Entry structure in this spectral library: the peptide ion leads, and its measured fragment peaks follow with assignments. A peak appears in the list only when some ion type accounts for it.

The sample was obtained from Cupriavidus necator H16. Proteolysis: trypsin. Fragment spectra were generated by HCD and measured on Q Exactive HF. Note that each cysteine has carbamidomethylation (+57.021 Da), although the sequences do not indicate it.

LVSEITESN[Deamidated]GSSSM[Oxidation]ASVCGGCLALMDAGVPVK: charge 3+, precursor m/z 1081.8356
```
246.181/4 y2
275.081/7 int CGG
300.192/3 b3
330.166/7 int SEI
343.234/100 y3
411.224/7 b4-H2O
429.234/16 b4
435.111/4 int CGGC
442.302/9 y4
499.324/10 y5
514.323/5 a5
524.308/3 b5-H2O
542.318/12 b5
570.361/15 y6
625.355/5 b6-H2O
643.367/7 b6
685.388/17 y7
754.398/8 b7-H2O
772.409/10 b7
816.429/24 y8
841.433/4 b8-H2O
859.442/6 b8
929.513/27 y9
1000.550/31 y10
1113.633/13 y11
1118.523/3 b11
1187.543/4 b12-H2O
1273.668/7 y12
1330.688/8 y13
1387.709/22 y14
1510.659/4 b15
1547.739/32 y15
1579.679/4 b16-H2O
1646.809/6 y16
1678.749/5 b17-H2O
1696.762/4 b17
1733.838/5 y17
```
Assignment confidence: high, 90%